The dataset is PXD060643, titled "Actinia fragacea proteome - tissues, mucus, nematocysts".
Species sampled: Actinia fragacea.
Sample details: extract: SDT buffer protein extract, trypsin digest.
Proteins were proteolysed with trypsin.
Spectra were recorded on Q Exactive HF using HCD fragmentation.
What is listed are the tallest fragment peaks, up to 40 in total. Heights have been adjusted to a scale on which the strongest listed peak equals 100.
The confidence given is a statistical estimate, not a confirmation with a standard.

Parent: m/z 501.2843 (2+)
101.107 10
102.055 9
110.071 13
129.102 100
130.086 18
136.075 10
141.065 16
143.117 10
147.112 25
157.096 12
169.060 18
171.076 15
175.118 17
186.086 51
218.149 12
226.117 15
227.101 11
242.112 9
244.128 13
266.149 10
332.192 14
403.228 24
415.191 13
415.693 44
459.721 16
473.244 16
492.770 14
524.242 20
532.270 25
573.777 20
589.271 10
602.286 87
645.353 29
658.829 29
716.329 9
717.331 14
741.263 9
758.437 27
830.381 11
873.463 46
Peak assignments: y(1)+ +K (147.112), y(2)+ +A (218.149), y(3)+ +N (332.192), y(4)+ +A (403.228), y(5)+ +E (532.270), y(6)+ +L (645.353), y(7)+ +L (758.437), y(8)+ +D (873.463), b(2)+ +KD (244.128), y(1)-H2O+ (129.102), y(1)-NH3+ (130.086), b(2)-H2O+ (226.117), b(2)-NH3+ (227.101), a(1)+ (101.107), precursor-NH3++ (492.770), immonium E (102.055)
Putative IDs:
1) KDLLEANAK (prob. 99%)
Modifications: none
Chemical formula: C43H76N12O15
Calculated mass: 1000.5553 Da
Precursor mass error: -1.3 ppm
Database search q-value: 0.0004
Stretches of unproven order: none